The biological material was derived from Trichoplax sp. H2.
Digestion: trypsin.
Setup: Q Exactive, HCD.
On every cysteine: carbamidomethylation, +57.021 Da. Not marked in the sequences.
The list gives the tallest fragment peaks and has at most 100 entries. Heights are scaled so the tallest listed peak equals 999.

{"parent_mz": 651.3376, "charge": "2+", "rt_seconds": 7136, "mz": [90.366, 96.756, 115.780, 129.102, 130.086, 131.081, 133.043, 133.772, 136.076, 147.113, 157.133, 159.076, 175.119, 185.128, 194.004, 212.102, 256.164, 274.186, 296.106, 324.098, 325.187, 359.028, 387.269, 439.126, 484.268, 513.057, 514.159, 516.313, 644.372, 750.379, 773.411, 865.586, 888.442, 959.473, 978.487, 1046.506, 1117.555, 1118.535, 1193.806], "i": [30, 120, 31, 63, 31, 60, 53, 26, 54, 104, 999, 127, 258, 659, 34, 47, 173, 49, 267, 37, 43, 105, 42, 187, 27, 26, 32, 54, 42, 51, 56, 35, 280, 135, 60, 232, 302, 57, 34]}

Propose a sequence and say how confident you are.
1. AIASADEQELVR (confidence 99%)

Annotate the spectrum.
int. AS-CO at 131.081, a2 at 157.133, int. AS at 159.076, y1 at 175.119, b2 at 185.128, b3 at 256.164, y2 at 274.186, b4-H2O at 325.187, y3 at 387.269, y4 at 516.313, y5 at 644.372, y6 at 773.411, y7 at 888.442, y8 at 959.473, y9 at 1046.506, y10 at 1117.555

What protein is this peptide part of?
Vacuolar protein sorting-associated protein 45 (TRIADDRAFT_22566, B3RRU0, Trichoplax adhaerens), residues 109 to 120.

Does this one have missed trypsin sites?
There are none.

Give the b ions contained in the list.
b2 and b3.

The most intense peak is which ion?
Ion a2 is the peak at m/z 157.133: the first 2 residues (AI), charge 1+, minus CO.